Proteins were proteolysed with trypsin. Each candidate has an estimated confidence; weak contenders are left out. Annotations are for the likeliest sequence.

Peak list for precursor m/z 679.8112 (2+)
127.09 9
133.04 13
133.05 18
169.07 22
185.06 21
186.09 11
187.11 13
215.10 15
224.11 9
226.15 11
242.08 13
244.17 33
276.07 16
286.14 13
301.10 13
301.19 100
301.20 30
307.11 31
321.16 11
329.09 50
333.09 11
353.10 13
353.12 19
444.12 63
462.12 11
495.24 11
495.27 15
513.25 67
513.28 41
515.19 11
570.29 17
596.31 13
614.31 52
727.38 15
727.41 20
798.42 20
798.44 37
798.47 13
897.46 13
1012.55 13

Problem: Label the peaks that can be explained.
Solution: y2 (244.17), y3 (301.19), y5 (513.28), y6 (614.31), y8 (798.44), y10 (1012.55), b4 (462.12), y6-H2O (596.31), b3-H2O (329.09), b4-H2O (444.12), imm C(cam) (133.04)

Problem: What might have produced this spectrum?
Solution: EGC[Carbamidomethyl]DVAITPDGPK - 99%

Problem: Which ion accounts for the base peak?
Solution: The ion observed at m/z 301.19 is y3. It represents the last 3 residues (GPK), charge 1+.

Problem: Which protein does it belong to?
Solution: DUF374 domain-containing protein (HPATCC43504_01474, A0AAD1DCL4, Helicobacter pylori), residues 118 to 130; it is shared, with other genes numbering 33.

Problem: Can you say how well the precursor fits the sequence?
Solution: Computed m/z 679.8165, giving -7.7 ppm error.

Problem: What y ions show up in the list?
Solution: y2, y3, y5, y6, y8 and y10.